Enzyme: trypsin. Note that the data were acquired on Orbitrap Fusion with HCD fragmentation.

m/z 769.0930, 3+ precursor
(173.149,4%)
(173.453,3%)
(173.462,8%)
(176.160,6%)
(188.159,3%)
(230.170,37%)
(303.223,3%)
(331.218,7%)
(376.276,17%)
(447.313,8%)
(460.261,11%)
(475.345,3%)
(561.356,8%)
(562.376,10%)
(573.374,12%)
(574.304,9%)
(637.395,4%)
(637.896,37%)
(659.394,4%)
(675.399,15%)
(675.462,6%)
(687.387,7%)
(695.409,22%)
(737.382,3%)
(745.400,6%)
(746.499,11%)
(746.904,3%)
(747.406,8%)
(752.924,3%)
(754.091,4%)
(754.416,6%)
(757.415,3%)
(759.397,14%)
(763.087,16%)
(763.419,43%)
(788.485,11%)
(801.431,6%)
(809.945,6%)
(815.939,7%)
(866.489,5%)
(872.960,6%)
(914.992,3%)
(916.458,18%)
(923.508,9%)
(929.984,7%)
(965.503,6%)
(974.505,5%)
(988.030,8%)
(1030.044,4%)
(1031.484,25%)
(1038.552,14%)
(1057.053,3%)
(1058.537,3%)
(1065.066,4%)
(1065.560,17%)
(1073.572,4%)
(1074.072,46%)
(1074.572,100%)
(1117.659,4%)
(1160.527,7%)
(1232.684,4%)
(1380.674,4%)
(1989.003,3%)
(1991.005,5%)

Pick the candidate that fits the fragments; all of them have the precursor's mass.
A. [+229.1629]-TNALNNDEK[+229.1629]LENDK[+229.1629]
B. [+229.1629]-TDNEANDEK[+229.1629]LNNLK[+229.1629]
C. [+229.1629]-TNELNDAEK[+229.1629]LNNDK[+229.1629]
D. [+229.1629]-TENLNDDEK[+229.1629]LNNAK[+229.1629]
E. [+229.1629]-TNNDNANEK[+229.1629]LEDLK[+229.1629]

Answer: D

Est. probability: 0.99
Fragment ions: 230.17: tag ion; 303.22: a(1); 331.22: b(1); 376.28: y(1); 447.31: y(2); 460.26: b(2); 561.36: y(3); 573.37: y(6) 2+; 574.30: b(3); 637.90: y(7) 2+; 659.39: a(4); 675.40: y(4); 687.39: b(4); 695.41: y(8) 2+; 752.92: y(9) 2+; 759.40: b(9) 2+; 763.09: parent-H2O 3+; 763.42: parent-NH3 3+; 788.49: y(5); 801.43: b(5); 809.95: y(10) 2+; 815.94: b(10) 2+; 866.49: y(11) 2+; 872.96: b(11) 2+; 914.99: y(12)-NH3 2+; 916.46: b(6); 923.51: y(12) 2+; 929.98: b(12) 2+; 965.50: b(13) 2+; 988.03: y(13) 2+; 1031.48: b(7); 1160.53: b(8)